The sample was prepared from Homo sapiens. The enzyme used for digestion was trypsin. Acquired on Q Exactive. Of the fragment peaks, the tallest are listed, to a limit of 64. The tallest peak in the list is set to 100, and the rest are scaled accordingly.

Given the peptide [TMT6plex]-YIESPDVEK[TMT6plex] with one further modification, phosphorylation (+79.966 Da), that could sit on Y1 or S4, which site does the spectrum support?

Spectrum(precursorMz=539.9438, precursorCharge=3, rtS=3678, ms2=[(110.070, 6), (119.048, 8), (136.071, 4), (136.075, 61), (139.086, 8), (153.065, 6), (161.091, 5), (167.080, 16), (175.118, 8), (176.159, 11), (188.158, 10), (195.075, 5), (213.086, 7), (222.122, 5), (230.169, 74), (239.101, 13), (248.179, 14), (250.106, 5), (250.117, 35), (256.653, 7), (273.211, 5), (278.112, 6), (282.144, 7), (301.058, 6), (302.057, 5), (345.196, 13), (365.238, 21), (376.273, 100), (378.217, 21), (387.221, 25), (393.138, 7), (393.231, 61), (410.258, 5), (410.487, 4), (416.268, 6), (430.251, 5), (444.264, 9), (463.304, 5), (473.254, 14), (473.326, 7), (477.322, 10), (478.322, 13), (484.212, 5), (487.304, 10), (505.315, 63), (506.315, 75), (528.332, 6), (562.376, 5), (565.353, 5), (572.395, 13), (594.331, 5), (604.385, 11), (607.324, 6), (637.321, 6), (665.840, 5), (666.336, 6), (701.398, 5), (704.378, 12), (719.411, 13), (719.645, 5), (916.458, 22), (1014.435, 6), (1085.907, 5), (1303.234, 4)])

Looking at b1 at 393.231 and b2 at 506.315, the match is with S4, not with Y1. S4 bears the modification, and the peptide is [TMT6plex]-YIES[Phospho]PDVEK[TMT6plex].

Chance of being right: 99%
Fragment matches: [(376.273, "y1"), (505.315, "y2"), (604.385, "y3"), (719.411, "y4"), (393.231, "b1"), (506.315, "b2"), (1014.435, "b6"), (487.304, "y2-H2O"), (701.398, "y4-H2O"), (704.378, "b4-H3PO4"), (916.458, "b6-H3PO4"), (365.238, "a1"), (478.322, "a2"), (213.086, "internal-PD"), (136.075, "imm Y"), (230.169, "cleaved tag")]